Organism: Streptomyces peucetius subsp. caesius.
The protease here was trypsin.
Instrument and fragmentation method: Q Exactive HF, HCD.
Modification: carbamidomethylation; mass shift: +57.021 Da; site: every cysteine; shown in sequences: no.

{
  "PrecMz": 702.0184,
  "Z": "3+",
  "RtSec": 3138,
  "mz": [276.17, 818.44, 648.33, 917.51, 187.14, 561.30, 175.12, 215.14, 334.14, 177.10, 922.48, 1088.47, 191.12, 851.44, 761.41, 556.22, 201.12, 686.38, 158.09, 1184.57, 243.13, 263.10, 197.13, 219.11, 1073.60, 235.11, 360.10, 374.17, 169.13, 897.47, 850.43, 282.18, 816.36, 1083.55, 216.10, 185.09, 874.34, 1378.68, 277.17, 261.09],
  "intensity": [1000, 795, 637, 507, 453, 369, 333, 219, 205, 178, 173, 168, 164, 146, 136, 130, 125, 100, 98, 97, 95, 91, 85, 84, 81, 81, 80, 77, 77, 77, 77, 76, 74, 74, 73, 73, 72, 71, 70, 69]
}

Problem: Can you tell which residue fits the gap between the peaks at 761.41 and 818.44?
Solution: The observed gap, 57.03, agrees with the residue mass of glycine (G), 57.02.

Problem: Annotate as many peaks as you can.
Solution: y1 175.12, y2 276.17, y5 561.30, y6 648.33, y7 761.41, y8 818.44, y9 917.51, y11 1073.60, b2 215.14, b7 816.36, b10 1088.47, y1-NH3 158.09, y3-NH3 374.17, b2-H2O 197.13, b5-H2O 556.22, a2 187.14, internal IS 201.12, internal SQ 216.10, internal EL 243.13, internal DDE 360.10

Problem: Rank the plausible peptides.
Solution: TLDDELESQGVVGISGIDTR
Confidence: very high
Also possible: none close